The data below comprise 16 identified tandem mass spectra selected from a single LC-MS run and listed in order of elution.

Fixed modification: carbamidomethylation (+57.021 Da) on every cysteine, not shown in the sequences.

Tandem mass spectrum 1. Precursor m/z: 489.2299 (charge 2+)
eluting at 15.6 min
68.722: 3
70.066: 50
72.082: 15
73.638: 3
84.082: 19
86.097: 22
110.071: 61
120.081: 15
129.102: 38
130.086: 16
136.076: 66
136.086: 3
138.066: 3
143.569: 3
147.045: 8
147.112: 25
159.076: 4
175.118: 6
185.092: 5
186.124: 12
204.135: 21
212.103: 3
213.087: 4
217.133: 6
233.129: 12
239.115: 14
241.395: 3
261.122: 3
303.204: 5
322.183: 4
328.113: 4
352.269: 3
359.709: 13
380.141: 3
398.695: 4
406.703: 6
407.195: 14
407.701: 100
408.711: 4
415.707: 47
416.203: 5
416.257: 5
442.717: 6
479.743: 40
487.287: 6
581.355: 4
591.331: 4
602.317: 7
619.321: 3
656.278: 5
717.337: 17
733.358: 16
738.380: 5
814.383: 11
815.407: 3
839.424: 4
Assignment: YPDDAPTAK (0.90)
Theoretical neutral mass: 976.4502 Da | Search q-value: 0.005
Peak identities: 147.112: y1, 416.257: y4, 487.287: y5, 602.317: y6, 717.337: y7, 814.383: y8, 407.701: y8²⁺, 261.122: b2, 129.102: y1-H2O, 130.086: y1-NH3, 398.695: y8-H2O²⁺, 233.129: a2, 185.092: int PD-CO, 213.087: int PD, 328.113: int PDD, 70.066: imm(P), 84.082: imm(K-NH3), 136.076: imm(Y)

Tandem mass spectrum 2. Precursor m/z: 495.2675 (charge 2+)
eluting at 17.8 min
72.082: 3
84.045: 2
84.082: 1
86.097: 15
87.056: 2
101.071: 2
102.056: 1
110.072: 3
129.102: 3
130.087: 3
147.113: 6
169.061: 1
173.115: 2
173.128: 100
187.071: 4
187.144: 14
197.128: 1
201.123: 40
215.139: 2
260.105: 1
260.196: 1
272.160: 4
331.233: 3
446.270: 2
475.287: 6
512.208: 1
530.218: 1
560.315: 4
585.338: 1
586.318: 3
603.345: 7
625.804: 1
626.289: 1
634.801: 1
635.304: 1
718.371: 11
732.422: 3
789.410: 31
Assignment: SLADQGSAIK (0.99)
Theoretical neutral mass: 988.5189 Da | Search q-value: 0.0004
Peak identities: 147.113: y1, 260.196: y2, 331.233: y3, 475.287: y5, 603.345: y6, 718.371: y7, 789.410: y8, 201.123: b2, 272.160: b3, 129.102: y1-H2O, 130.087: y1-NH3, 585.338: y6-H2O, 586.318: y6-NH3, 173.128: a2, 187.071: int AD, 84.045: imm(Q-NH3), 84.082: imm(K-NH3), 86.097: imm(L/I), 101.071: imm(Q)

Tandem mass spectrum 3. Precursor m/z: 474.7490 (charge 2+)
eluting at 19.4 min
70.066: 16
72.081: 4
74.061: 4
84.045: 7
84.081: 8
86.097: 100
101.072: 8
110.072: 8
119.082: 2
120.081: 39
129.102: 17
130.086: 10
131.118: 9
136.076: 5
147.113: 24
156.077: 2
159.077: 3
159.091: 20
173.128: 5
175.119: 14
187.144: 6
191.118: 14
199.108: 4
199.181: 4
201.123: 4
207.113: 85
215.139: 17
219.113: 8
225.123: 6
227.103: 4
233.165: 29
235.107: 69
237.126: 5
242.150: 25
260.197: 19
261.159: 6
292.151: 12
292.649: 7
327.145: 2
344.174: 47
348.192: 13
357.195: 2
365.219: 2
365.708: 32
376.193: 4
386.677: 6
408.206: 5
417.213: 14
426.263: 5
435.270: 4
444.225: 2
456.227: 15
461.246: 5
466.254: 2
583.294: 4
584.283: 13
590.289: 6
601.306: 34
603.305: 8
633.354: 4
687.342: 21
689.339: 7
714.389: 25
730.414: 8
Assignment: SFIQPSNR (0.95)
Theoretical neutral mass: 947.4825 Da | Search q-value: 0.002
Peak identities: 175.119: y1, 376.193: y3, 237.126: y4²⁺, 601.306: y5, 714.389: y6, 235.107: b2, 348.192: b3, 583.294: y5-H2O, 584.283: y5-NH3, 292.151: y5-H2O²⁺, 207.113: a2, 233.165: int FI-CO, 242.150: int IQ, 261.159: int FI, 70.066: imm(P), 84.045: imm(Q-NH3), 86.097: imm(L/I), 101.072: imm(Q), 120.081: imm(F)

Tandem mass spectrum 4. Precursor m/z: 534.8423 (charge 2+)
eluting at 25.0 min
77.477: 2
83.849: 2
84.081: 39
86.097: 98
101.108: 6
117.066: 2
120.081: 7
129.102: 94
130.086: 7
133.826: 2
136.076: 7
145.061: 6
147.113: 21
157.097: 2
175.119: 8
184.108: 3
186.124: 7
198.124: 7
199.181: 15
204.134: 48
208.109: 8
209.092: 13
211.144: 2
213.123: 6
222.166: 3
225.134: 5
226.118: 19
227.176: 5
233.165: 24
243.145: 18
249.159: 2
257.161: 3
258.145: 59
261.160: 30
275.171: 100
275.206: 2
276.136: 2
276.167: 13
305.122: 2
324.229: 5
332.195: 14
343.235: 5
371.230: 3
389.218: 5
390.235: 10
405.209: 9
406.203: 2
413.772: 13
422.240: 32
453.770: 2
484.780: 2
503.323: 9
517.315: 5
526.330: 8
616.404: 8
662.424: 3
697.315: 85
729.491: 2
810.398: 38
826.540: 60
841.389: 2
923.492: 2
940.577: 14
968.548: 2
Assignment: KNPLLIGSVK (0.99)
Theoretical neutral mass: 1067.6703 Da | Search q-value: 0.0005
Peak identities: 147.113: y1, 390.235: y4, 503.323: y5, 616.404: y6, 729.491: y7, 826.540: y8, 413.772: y8²⁺, 940.577: y9, 243.145: b2, 129.102: y1-H2O, 130.086: y1-NH3, 225.134: b2-H2O, 226.118: b2-NH3, 275.171: b5-NH3²⁺, 662.424: b6-NH3, 101.108: a1, 526.330: prec-NH3²⁺, 258.145: int IGS, 324.229: int PLL, 371.230: int LIGS, 84.081: imm(K-NH3), 86.097: imm(L/I)

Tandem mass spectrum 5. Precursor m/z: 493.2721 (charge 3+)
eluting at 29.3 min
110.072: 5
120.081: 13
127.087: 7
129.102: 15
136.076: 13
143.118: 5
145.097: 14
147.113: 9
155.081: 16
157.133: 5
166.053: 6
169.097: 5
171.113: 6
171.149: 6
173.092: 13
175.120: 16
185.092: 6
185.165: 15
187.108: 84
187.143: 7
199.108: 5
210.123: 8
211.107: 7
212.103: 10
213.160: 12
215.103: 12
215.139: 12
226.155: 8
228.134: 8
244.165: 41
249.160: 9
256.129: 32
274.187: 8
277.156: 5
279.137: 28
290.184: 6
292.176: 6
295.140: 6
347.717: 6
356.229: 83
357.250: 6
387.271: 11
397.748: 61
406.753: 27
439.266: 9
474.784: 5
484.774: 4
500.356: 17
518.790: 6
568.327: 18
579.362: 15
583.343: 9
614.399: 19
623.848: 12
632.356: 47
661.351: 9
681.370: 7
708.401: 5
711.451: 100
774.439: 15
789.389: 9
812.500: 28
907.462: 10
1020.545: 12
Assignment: DVQVRPAEPELPK (0.99)
Theoretical neutral mass: 1476.7936 Da | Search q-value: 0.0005
Peak identities: 147.113: y1, 244.165: y2, 357.250: y3, 583.343: y5, 292.176: y5²⁺, 518.790: y9²⁺, 568.327: y10²⁺, 632.356: y11²⁺, 215.103: b2, 129.102: y1-H2O, 226.155: y2-H2O, 623.848: y11-NH3²⁺, 187.108: a2

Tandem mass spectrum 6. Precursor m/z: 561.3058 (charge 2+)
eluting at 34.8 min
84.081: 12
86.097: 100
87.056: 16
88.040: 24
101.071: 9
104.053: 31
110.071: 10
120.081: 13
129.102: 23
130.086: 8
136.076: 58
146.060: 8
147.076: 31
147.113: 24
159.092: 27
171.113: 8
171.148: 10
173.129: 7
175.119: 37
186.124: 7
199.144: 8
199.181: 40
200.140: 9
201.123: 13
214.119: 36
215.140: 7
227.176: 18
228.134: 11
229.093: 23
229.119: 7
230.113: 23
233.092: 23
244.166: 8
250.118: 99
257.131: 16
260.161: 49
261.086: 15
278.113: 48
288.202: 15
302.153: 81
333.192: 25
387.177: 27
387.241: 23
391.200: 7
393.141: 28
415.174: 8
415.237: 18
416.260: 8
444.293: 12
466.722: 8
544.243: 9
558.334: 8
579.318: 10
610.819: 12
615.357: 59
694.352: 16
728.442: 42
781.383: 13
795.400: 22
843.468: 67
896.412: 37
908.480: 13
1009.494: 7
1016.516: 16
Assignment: VNITDYQIR (0.90)
Theoretical neutral mass: 1120.5877 Da | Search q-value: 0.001
Peak identities: 175.119: y1, 288.202: y2, 416.260: y3, 579.318: y4, 694.352: y5, 795.400: y6, 908.480: y7, 214.119: b2, 186.124: a2, 86.097: imm(L/I), 87.056: imm(N), 88.040: imm(D), 101.071: imm(Q), 136.076: imm(Y)
Likely interfering peptide: NYDLGNGVLR (2+, m/z 560.79): 278.113: b2, 393.141: b3, 444.293: y4, 558.334: y5, 615.357: y6, 728.442: y7, 843.468: y8

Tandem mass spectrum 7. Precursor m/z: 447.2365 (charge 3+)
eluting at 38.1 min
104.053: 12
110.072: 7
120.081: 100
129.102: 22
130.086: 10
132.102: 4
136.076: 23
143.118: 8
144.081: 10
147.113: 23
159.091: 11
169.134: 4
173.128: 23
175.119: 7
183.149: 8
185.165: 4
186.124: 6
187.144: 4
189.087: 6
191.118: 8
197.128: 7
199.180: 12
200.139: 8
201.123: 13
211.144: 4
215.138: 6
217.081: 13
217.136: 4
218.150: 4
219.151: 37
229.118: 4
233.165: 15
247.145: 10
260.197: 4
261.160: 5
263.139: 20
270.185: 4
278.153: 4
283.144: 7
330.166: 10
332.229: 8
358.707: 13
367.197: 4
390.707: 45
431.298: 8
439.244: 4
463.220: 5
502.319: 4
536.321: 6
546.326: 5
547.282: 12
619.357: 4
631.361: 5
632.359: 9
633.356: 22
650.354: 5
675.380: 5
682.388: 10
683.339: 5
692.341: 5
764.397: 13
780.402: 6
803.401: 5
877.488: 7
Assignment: FVTDLMSDVGKK (0.99)
Theoretical neutral mass: 1338.6853 Da | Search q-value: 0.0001
Peak identities: 147.113: y1, 332.229: y3, 431.298: y4, 546.326: y5, 633.356: y6, 764.397: y7, 877.488: y8, 439.244: y8²⁺, 547.282: y10²⁺, 247.145: b2, 463.220: b4, 129.102: y1-H2O, 130.086: y1-NH3, 219.151: a2, 330.166: int TDL, 104.053: imm(M), 120.081: imm(F)

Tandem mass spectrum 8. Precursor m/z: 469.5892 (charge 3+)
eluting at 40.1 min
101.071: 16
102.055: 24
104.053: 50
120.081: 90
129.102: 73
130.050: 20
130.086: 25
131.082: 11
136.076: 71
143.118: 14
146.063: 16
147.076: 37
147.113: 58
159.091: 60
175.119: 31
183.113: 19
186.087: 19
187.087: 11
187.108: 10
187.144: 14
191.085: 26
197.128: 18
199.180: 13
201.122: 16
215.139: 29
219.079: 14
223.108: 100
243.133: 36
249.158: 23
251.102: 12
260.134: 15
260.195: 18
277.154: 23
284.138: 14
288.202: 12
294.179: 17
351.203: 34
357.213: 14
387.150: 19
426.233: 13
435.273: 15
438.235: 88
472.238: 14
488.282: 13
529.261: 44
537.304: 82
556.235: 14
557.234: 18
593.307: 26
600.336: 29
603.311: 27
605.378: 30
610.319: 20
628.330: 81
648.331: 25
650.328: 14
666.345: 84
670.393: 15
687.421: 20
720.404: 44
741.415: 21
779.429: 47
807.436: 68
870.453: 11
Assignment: KIDDGVLEVSGFK (0.99)
Theoretical neutral mass: 1405.7453 Da | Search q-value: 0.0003
Peak identities: 147.113: y1, 294.179: y2, 351.203: y3, 438.235: y4, 537.304: y5, 666.345: y6, 779.429: y7, 357.213: b3, 472.238: b4, 529.261: b5, 628.330: b6, 741.415: b7, 870.453: b8, 129.102: y1-H2O, 130.086: y1-NH3, 277.154: y2-NH3, 648.331: y6-H2O, 610.319: b6-H2O, 600.336: a6, 387.150: int DDGV, 102.055: imm(E), 120.081: imm(F)
Likely interfering peptide: MSDGLFLR (2+, m/z 469.74): 175.119: y1, 219.079: b2, 288.202: y2, 435.273: y3, 605.378: y5, 720.404: y6, 807.436: y7

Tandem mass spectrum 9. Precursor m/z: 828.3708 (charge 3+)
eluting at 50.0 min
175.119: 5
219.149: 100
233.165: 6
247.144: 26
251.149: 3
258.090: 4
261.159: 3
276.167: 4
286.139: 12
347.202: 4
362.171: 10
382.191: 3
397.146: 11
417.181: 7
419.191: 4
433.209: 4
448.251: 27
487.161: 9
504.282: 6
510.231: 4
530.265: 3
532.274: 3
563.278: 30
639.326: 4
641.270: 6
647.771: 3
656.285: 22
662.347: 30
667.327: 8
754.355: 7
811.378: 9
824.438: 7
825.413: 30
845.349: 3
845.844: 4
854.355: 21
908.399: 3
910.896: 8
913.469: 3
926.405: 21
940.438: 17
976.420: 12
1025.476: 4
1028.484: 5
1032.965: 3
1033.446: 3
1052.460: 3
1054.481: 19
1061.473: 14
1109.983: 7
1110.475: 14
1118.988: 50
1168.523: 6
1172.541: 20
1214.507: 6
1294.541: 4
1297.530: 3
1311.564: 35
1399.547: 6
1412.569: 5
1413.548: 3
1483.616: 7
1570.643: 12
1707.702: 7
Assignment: FVDGLMIHSGDPCNDYVDTATR (0.99)
Theoretical neutral mass: 2482.0893 Da | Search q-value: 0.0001
Peak identities: 175.119: y1, 276.167: y2, 347.202: y3, 448.251: y4, 563.278: y5, 662.347: y6, 825.413: y7, 940.438: y8, 1054.481: y9, 1214.507: y10, 1311.564: y11, 656.285: y11²⁺, 1483.616: y13, 1570.643: y14, 1707.702: y15, 854.355: y15²⁺, 910.896: y16²⁺, 976.420: y17²⁺, 1032.965: y18²⁺, 1061.473: y19²⁺, 1118.988: y20²⁺, 1168.523: y21²⁺, 247.144: b2, 362.171: b3, 419.191: b4, 532.274: b5, 1172.541: b11, 1294.541: y11-NH3, 647.771: y11-NH3²⁺, 845.349: y15-H2O²⁺, 845.844: y15-NH3²⁺, 1052.460: y19-H2O²⁺, 1109.983: y20-H2O²⁺, 1110.475: y20-NH3²⁺, 219.149: a2, 504.282: a5, 251.149: int IH, 258.090: int PC, 286.139: int DGL, 382.191: int MIH, 397.146: int HSGD, 417.181: int DGLM, 487.161: int DPCN

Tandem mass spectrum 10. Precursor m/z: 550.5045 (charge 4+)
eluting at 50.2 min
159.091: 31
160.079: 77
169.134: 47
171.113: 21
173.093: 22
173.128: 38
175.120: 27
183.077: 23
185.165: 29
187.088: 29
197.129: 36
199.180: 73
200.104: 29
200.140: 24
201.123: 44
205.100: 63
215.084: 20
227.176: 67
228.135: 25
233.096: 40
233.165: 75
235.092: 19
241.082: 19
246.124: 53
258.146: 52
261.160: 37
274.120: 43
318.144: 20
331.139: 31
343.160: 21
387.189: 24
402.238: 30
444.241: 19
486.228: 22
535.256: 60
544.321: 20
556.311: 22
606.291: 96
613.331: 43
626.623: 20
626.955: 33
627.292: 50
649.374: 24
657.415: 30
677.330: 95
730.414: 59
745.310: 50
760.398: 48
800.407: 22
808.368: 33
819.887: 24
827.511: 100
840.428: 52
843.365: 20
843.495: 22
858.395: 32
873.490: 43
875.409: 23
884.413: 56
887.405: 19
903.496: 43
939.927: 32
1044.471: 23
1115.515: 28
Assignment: MTAQECLIHAWLSGDHSDK (0.90)
Theoretical neutral mass: 2197.9885 Da | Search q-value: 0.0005
Peak identities: 486.228: y4, 745.310: y7, 858.395: y8, 1044.471: y9, 1115.515: y10, 819.887: y14²⁺, 884.413: y15²⁺, 233.096: b2, 875.409: y15-H2O²⁺, 939.927: y16-NH3²⁺, 215.084: b2-H2O, 205.100: a2, 159.091: imm(W)

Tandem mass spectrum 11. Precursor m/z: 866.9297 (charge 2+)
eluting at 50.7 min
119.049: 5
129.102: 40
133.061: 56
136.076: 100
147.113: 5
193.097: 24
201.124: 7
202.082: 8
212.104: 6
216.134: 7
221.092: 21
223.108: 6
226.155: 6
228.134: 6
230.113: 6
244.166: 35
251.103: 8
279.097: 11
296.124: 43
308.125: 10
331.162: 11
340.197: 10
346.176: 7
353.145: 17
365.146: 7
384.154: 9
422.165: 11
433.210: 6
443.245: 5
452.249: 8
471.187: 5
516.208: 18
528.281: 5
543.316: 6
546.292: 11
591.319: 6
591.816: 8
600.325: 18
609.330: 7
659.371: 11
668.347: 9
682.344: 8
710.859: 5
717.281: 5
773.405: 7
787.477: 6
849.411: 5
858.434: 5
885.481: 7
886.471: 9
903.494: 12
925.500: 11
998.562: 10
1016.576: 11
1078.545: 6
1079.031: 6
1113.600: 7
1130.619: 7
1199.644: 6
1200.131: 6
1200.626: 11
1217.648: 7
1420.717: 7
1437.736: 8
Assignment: QTKPFTSLINSYGYN (0.99)
Theoretical neutral mass: 1731.8468 Da | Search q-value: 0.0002
Peak identities: 133.061: y1, 296.124: y2, 353.145: y3, 516.208: y4, 717.281: y6, 230.113: b2, 903.494: b8, 452.249: b8²⁺, 1016.576: b9, 1130.619: b10, 1217.648: b11, 609.330: b11²⁺, 1437.736: b13, 279.097: y2-NH3, 212.104: b2-H2O, 340.197: b3-H2O, 885.481: b8-H2O, 886.471: b8-NH3, 443.245: b8-H2O²⁺, 998.562: b9-H2O, 1113.600: b10-NH3, 1199.644: b11-H2O, 1200.626: b11-NH3, 600.325: b11-H2O²⁺, 682.344: b12-NH3²⁺, 1420.717: b13-NH3, 710.859: b13-NH3²⁺, 193.097: int YG-CO, 201.124: int SL, 202.082: int NS, 221.092: int YG, 223.108: int SY-CO, 226.155: int KP, 228.134: int IN, 251.103: int SY, 308.125: int SYG, 346.176: int PFT, 365.146: int NSY, 384.154: int YGY, 422.165: int NSYG, 433.210: int PFTS, 471.187: int SYGY, 546.292: int PFTSL, 659.371: int PFTSLI, 136.076: imm(Y)

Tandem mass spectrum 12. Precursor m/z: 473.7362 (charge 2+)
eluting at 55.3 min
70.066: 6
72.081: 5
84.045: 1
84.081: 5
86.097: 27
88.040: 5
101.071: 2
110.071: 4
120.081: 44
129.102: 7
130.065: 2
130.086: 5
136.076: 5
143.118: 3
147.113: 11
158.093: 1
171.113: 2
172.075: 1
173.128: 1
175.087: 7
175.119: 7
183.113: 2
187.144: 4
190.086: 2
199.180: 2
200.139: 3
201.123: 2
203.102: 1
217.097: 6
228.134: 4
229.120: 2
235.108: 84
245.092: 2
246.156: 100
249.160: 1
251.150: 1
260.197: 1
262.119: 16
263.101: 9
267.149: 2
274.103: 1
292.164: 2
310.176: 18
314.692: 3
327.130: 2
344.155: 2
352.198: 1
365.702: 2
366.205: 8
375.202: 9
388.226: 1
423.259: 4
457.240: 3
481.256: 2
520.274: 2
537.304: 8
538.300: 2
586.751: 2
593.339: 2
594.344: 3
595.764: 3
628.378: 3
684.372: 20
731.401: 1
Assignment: DFFNIYK (0.99)
Theoretical neutral mass: 945.4596 Da | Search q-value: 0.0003
Peak identities: 147.113: y1, 310.176: y2, 423.259: y3, 537.304: y4, 684.372: y5, 263.101: b2, 129.102: y1-H2O, 130.086: y1-NH3, 292.164: y2-H2O, 520.274: y4-NH3, 245.092: b2-H2O, 88.040: a1, 235.108: a2, 200.139: int NI-CO, 228.134: int NI, 262.119: int FN, 375.202: int FNI, 84.081: imm(K-NH3), 86.097: imm(L/I), 120.081: imm(F), 136.076: imm(Y)

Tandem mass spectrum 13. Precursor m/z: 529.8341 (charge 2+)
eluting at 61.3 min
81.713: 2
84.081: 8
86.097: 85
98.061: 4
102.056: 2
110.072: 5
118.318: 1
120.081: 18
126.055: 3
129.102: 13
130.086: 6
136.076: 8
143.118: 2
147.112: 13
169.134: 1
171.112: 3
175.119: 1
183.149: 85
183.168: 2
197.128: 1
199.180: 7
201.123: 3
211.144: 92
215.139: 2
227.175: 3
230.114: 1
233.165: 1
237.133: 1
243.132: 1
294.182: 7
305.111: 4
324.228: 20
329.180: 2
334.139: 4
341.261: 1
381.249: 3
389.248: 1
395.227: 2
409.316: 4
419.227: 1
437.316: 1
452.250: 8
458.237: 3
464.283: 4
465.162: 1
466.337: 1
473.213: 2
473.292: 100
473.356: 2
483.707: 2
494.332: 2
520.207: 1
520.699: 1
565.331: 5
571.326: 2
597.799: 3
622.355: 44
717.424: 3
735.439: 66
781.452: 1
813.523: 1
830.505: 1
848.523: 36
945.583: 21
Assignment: IPLIGLGTFK (0.99)
Theoretical neutral mass: 1057.6536 Da | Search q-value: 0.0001
Peak identities: 147.112: y1, 294.182: y2, 395.227: y3, 452.250: y4, 565.331: y5, 622.355: y6, 735.439: y7, 848.523: y8, 945.583: y9, 473.292: y9²⁺, 211.144: b2, 324.228: b3, 437.316: b4, 494.332: b5, 129.102: y1-H2O, 130.086: y1-NH3, 717.424: y7-H2O, 830.505: y8-H2O, 464.283: y9-H2O²⁺, 183.149: a2, 409.316: a4, 466.337: a5, 143.118: int IG-CO, 171.112: int IG, 199.180: int LI-CO, 227.175: int LI, 329.180: int GLGT, 381.249: int PLIG, 419.227: int LGTF, 84.081: imm(K-NH3), 86.097: imm(L/I), 120.081: imm(F)

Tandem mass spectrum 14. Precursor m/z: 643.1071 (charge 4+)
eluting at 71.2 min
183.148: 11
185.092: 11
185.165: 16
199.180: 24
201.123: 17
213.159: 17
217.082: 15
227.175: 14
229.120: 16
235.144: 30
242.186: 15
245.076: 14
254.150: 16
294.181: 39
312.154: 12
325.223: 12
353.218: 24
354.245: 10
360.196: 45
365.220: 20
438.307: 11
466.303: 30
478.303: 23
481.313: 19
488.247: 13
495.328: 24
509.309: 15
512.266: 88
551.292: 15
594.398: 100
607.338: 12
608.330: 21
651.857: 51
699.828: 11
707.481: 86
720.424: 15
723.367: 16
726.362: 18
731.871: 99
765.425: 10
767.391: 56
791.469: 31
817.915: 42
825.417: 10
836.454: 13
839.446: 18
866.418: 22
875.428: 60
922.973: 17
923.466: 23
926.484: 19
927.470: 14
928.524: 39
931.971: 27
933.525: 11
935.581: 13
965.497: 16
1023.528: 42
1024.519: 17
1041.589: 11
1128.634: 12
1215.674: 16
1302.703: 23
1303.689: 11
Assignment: LKGPVVILDTACSSSLHALELAFK (0.99)
Theoretical neutral mass: 2568.3985 Da | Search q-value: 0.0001
Peak identities: 294.181: y2, 365.220: y3, 478.303: y4, 607.338: y5, 720.424: y6, 791.469: y7, 928.524: y8, 1128.634: y10, 1215.674: y11, 1302.703: y12, 651.857: y12²⁺, 731.871: y13²⁺, 488.247: y13³⁺, 767.391: y14²⁺, 817.915: y15²⁺, 875.428: y16²⁺, 931.971: y17²⁺, 242.186: b2, 495.328: b5, 594.398: b6, 707.481: b7, 354.245: b7²⁺, 866.418: y16-H2O²⁺, 922.973: y17-H2O²⁺, 923.466: y17-NH3²⁺, 185.165: int VI-CO, 199.180: int IL-CO, 201.123: int SL, 213.159: int VI, 217.082: int DT, 227.175: int IL, 229.120: int LD, 254.150: int GPV, 353.218: int GPVV

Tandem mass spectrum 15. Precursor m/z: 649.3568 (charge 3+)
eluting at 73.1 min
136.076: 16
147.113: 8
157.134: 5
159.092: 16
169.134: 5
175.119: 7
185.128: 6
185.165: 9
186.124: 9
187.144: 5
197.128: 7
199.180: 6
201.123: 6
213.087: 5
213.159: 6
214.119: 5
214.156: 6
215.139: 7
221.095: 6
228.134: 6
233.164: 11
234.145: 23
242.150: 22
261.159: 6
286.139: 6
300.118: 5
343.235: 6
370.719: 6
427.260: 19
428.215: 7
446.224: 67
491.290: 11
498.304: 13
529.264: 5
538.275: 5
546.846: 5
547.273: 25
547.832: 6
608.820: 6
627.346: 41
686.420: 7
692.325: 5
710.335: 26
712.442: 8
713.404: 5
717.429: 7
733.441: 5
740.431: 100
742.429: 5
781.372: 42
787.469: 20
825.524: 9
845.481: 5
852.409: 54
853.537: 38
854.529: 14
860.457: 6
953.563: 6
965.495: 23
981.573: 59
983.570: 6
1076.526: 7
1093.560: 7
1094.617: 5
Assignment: RLIDEIIQIAAYTPDSK (0.99)
Theoretical neutral mass: 1945.0520 Da | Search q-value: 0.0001
Peak identities: 147.113: y1, 234.145: y2, 446.224: y4, 547.273: y5, 710.335: y6, 781.372: y7, 852.409: y8, 965.495: y9, 1093.560: y10, 498.304: b4, 627.346: b5, 740.431: b6, 370.719: b6²⁺, 427.260: b7²⁺, 981.573: b8, 491.290: b8²⁺, 547.832: b9²⁺, 428.215: y4-H2O, 529.264: y5-H2O, 692.325: y6-H2O, 1076.526: y10-NH3, 538.275: y10-H2O²⁺, 157.134: int IA-CO, 185.128: int IA, 213.087: int PD, 214.156: int IQ-CO, 242.150: int IQ, 300.118: int PDS, 136.076: imm(Y)

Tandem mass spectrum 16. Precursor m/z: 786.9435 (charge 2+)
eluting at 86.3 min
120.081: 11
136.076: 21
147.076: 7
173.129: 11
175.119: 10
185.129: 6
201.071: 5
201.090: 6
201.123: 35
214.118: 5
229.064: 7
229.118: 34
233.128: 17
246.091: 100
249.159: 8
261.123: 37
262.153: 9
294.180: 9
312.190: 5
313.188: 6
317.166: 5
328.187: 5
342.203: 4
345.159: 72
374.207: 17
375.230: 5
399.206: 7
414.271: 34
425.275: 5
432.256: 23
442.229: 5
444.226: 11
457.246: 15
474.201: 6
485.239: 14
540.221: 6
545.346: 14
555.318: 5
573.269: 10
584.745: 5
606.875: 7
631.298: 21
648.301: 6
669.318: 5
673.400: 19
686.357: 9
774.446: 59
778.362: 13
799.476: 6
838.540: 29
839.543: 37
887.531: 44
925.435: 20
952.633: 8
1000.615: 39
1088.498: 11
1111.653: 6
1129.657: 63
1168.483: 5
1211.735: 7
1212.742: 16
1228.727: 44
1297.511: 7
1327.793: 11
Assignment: MNVVELLTQLGLSR (0.99)
Theoretical neutral mass: 1571.8705 Da | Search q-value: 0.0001
Peak identities: 175.119: y1, 262.153: y2, 432.256: y4, 545.346: y5, 673.400: y6, 774.446: y7, 887.531: y8, 1000.615: y9, 1129.657: y10, 1228.727: y11, 1327.793: y12, 246.091: b2, 345.159: b3, 444.226: b4, 573.269: b5, 686.357: b6, 1111.653: y10-H2O, 229.064: b2-NH3, 317.166: a3, 173.129: int LS-CO, 201.123: int LS, 214.118: int NV, 229.118: int VE, 313.188: int NVV, 328.187: int VVE, 342.203: int VEL, 442.229: int NVVE

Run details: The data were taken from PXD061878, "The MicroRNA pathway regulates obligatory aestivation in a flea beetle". The sample was prepared from Psylliodes chrysocephalus. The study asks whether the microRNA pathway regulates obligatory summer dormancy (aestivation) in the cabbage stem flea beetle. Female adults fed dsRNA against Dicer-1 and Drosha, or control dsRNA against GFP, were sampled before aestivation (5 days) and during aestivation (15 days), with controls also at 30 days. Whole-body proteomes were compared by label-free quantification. Sample details: material: whole body, adult females (pool of 4). Enzymatic digestion was performed using trypsin. Peptides were fragmented with HCD and the spectra were recorded on Q Exactive.